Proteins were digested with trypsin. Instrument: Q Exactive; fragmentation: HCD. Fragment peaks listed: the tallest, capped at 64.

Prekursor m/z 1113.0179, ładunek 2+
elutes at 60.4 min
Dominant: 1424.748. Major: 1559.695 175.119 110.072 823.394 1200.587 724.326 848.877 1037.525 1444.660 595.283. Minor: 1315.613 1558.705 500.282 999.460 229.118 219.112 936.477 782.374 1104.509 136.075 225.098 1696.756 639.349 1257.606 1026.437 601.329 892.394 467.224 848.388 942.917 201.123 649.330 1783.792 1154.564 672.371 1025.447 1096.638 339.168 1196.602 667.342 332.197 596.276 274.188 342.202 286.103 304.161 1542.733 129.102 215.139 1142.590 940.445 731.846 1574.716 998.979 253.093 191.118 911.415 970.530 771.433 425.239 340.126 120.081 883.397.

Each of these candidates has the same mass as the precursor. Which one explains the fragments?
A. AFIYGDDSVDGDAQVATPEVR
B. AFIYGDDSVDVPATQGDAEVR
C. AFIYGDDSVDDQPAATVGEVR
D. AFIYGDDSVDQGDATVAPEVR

Result: A, AFIYGDDSVDGDAQVATPEVR. b and y ions matched in the spectrum: 11 for A, 7 for B, 7 for C and 9 for D.

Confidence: 99%
Interpreted peaks: 175.119: y1, 274.188: y2, 500.282: y4, 601.329: y5, 672.371: y6, 771.433: y7, 970.530: y9, 1142.590: y11, 1257.606: y12, 219.112: b2, 332.197: b3, 191.118: a2, 1104.509: p-NH3++, 120.081: immonium F, 136.075: immonium Y